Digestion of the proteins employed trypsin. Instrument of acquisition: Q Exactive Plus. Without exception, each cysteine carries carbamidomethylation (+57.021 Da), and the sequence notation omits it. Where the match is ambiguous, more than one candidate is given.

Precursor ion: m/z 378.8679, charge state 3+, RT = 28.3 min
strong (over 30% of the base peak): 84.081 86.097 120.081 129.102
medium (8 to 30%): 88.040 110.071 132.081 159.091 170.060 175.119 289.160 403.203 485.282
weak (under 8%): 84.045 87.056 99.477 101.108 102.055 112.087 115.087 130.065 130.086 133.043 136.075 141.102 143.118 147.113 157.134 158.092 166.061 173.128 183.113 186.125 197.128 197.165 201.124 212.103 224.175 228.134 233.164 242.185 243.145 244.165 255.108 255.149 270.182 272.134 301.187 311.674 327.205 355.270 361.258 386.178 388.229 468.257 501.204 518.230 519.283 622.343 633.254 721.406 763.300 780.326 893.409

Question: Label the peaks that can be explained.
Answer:
y1 175.119
y2 289.160
y3 403.203
y4 518.230
y5 633.254
y6 780.326
y7 893.409
b2 242.185
b3 355.270
y1-NH3 158.092
y2-NH3 272.134
y3-NH3 386.178
y4-NH3 501.204
y6-NH3 763.300
b2-H2O 224.175
immonium K-NH3 84.081
immonium L/I 86.097
immonium N 87.056
immonium D 88.040
immonium K 101.108
immonium R-NH3 112.087
immonium F 120.081

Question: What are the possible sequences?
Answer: LKLFDDNNR
How sure: 0.98

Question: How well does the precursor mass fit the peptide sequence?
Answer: Expected m/z 378.8683; deviation -0.9 ppm.

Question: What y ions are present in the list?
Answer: y1, y2, y3, y4, y5, y6 and y7.

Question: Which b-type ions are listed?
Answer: b2 and b3.

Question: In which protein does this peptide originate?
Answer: Uncharacterized protein (PHATRDRAFT_54686, B7G2A6), residues 86 to 94.